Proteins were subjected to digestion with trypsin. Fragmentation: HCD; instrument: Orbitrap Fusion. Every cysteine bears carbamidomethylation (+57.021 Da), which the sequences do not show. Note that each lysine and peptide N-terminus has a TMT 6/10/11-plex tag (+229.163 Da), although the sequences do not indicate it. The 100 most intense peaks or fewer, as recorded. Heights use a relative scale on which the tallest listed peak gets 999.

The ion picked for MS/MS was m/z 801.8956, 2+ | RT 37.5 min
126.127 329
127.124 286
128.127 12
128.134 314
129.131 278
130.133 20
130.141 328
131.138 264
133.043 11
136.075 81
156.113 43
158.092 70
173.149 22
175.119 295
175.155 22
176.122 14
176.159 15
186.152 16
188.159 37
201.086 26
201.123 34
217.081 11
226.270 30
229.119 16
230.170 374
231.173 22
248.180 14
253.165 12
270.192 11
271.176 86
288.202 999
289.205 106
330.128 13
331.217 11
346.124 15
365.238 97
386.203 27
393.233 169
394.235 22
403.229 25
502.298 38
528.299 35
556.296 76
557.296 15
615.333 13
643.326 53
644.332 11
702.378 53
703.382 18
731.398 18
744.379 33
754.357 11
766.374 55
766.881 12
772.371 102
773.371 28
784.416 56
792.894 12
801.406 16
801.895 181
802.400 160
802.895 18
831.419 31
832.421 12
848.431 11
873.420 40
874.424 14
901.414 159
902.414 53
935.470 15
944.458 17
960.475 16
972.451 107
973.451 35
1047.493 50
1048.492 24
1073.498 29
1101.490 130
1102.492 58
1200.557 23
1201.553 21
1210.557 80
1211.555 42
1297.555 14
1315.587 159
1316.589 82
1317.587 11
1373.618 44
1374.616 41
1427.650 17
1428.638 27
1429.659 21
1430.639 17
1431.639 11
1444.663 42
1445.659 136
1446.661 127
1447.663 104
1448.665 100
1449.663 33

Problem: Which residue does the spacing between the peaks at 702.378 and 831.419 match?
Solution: The spacing of 129.041 matches glutamate (E), whose residue mass is 129.043.

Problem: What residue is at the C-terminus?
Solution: The residue is arginine (R).

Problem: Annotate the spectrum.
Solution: 175.119 y1 +R | 288.202 y2 +L | 403.229 y3 +D | 502.298 y4 +V | 702.378 y6 +AE | 831.419 y7 +E | 1047.493 y9 +SE | 1210.557 y10 +Y | 393.233 b1 +Y | 556.296 b2 +Y | 643.326 b3 +S | 772.371 b4 +E | 901.414 b5 +E | 972.451 b6 +A | 1101.490 b7 +E | 1200.557 b8 +V | 1315.587 b9 +D | 158.092 y1-NH3 | 270.192 y2-H2O | 271.176 y2-NH3 | 386.203 y3-NH3 | 754.357 b4-H2O | 365.238 a1 | 528.299 a2 | 615.333 a3 | 744.379 a4 | 873.420 a5 | 944.458 a6 | 1073.498 a7 | 792.894 parent-H2O 2+ | 801.895 parent 2+ | 201.086 int(EA) | 201.123 int(EV-CO) | 217.081 int(SE) | 229.119 int(EV) | 330.128 int(EEA) | 346.124 int(SEE) | 136.075 imm Y | 230.170 cleaved tag | 126.127 tag reporter | 127.124 tag reporter | 128.127 tag reporter | 128.134 tag reporter | 129.131 tag reporter | 130.133 tag reporter | 130.141 tag reporter | 131.138 tag reporter | 176.122 y1 isotope | 231.173 cleaved tag isotope | 289.205 y2 isotope | 394.235 b1 isotope | 557.296 b2 isotope | 644.332 b3 isotope | 703.382 y6 isotope | 773.371 b4 isotope | 802.400 parent 2+ isotope | 802.895 parent 2+ 2nd isotope | 832.421 y7 isotope | 874.424 a5 isotope | 902.414 b5 isotope | 973.451 b6 isotope | 1048.492 y9 isotope | 1102.492 b7 isotope | 1201.553 b8 isotope | 1211.555 y10 isotope | 1316.589 b9 isotope | 1317.587 b9 2nd isotope

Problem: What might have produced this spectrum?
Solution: YYSEEAEVDLR (prob. 0.99)

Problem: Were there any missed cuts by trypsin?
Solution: None were missed.

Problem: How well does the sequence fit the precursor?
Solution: The deviation from the calculated m/z of 801.8961 is -0.6 ppm.

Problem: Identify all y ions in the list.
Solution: y1, y2, y3, y4, y6, y7, y9 and y10.

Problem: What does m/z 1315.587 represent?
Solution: You are looking at b9 at m/z 1315.587, which corresponds to the first 9 residues (YYSEEAEVD), charge 1+.